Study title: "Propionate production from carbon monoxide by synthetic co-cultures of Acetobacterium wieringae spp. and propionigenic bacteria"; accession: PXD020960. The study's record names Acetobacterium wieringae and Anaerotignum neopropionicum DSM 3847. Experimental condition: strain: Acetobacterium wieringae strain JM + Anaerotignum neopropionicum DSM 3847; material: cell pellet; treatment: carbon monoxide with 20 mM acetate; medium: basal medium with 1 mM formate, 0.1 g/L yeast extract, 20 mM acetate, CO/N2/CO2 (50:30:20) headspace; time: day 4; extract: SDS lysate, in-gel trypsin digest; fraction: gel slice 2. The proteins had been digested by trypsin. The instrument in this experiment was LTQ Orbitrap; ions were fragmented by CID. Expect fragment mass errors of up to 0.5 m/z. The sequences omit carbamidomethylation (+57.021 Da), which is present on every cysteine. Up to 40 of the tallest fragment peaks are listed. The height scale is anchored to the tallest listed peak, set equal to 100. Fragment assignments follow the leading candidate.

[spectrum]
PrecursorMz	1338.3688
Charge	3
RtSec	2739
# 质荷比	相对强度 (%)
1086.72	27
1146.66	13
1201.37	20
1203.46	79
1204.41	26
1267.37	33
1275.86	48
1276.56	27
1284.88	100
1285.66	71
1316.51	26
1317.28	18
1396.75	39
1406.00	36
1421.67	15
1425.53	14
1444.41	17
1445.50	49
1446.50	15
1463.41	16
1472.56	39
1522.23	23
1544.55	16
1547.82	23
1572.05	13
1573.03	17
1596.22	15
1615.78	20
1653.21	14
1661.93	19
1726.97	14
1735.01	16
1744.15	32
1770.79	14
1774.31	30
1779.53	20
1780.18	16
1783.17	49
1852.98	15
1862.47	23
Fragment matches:
y(22)(2+) 1086.72
y(11) 1146.66
y(24)(2+) 1201.37
y(12) 1203.46
y(12) 13C 1204.41
b(26)(2+) or y(26)(2+) 1284.88
y(13) 1316.51
b(28)-H2O(2+) 1396.75
b(28)(2+) 1406.00
y(29)(2+) 1421.67
b(14) 1444.41
y(14) 1445.50
y(14) 13C 1446.50
y(30)(2+) 1472.56
y(31)(2+) 1522.23
y(15) 1544.55
b(31)(2+) 1547.82
y(32)(2+) 1572.05
y(16) 1615.78
b(33)(2+) 1661.93
y(35)(2+) 1744.15
y(36)(2+) 1779.53
b(35)(2+) 1783.17
b(37)-H2O(2+) 1852.98
Interpretation: ITQLATNQTVTGTDPATKPLSGSDAVEIGNLLDEIGTGSK
Assignment confidence: 0.90
Next best: none
PTMs: none | Error: +8.9 ppm | Bond coverage: 18 of 39 | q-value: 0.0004 | Protein match: Flagellar hook-associated protein 2 (FXB42_08965, A0A5D0WPJ0) | Residues: 123-162 | Protein's organism: Acetobacterium wieringae | Neutral mass: 4012.085 Da | Residues whose order the peaks leave open: I1-L4, T6-Q8, G12-D14, P15-A16, T17-K18, P19-D24, N30-L31, L32-D33, E34-I35, G36-K40